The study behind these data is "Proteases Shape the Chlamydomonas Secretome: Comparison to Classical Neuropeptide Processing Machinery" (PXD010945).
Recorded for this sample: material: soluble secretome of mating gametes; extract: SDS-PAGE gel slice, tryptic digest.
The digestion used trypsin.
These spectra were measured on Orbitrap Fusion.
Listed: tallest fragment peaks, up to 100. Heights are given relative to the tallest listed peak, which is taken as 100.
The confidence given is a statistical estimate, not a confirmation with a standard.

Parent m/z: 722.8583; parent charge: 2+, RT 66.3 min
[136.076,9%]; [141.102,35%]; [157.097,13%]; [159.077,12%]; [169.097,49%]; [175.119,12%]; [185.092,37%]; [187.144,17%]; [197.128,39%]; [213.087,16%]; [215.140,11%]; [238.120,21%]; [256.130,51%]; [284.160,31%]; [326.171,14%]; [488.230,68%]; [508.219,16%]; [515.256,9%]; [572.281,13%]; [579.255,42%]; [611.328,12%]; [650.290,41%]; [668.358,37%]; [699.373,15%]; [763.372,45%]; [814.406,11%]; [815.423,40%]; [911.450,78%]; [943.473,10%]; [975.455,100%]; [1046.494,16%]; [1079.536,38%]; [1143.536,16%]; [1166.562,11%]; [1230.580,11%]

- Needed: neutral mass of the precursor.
  1443.702 Da, which is the difference m/z − 1.00728 multiplied by 2.

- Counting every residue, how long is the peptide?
  Residue count: 14.

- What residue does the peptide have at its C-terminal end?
  Arginine [R].

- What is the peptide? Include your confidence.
  ITSPAPDLAAAM[Oxidation]DR
Match confidence: 99%

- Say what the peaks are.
  internal-PA-CO at 141.102, internal-SP-CO at 157.097, internal-PA at 169.097, y1 at 175.119, internal-SP at 185.092, a2 at 187.144, b2-H2O at 197.128, internal-PD at 213.087, b2 at 215.140, internal-SPA-H2O at 238.120, internal-SPA at 256.130, b3-H2O at 284.160, internal-PDL at 326.171, y9++ at 488.230, y4 at 508.219, y5-CH4SO at 515.256, y11++ at 572.281, y5 at 579.255, y6 at 650.290, y7 at 763.372, y8-CH4SO at 814.406, y9 at 975.455, y10 at 1046.494, y11 at 1143.536, y12 at 1230.580

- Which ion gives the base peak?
  The ion y9 gives the peak at m/z 975.455; it corresponds to the last 9 residues (PDLAAAMDR), charge 1+.